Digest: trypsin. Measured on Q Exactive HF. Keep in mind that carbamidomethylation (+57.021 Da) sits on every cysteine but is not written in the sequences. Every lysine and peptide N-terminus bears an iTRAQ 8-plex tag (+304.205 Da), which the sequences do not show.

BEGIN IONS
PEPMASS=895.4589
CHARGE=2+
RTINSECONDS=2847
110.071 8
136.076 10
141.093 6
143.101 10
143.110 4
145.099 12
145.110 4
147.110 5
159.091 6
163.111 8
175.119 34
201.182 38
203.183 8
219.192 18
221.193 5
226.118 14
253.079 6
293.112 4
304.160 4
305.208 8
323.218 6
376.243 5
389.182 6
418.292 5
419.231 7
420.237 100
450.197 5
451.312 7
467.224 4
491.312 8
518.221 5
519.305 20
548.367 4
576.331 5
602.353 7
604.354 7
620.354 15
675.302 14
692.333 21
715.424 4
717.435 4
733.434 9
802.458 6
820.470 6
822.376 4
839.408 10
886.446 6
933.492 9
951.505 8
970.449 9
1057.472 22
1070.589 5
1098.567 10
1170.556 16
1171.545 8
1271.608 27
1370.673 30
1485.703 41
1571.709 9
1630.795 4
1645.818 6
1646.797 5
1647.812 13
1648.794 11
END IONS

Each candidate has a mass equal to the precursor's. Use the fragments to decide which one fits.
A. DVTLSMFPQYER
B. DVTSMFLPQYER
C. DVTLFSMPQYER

DVTLSMFPQYER, option A.

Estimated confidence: 99%
Fragment ions:
- 420.237: b1
- 175.119: y1
- 1370.673: y11
- 1271.608: y10
- 1057.472: y8
- 692.333: y5
- 519.305: b2
- 1170.556: y9
- 620.354: b3
- 675.302: y5-NH3
- 226.118: internal PQ
- 839.408: y6
- 1098.567: b7
- 136.076: immonium Y
- 970.449: y7
- 733.434: b4
- 933.492: b6-H2O
- 491.312: a2
- 951.505: b6
- 602.353: b3-H2O
- 820.470: b5
- 886.446: p-H2O++
- 802.458: b5-H2O
- 389.182: internal PQY
- 450.197: y3-NH3
- 518.221: internal PQYE
- 1070.589: a7
- 822.376: y6-NH3
- 467.224: y3
- 715.424: b4-H2O
- 304.160: y2
- 293.112: internal YE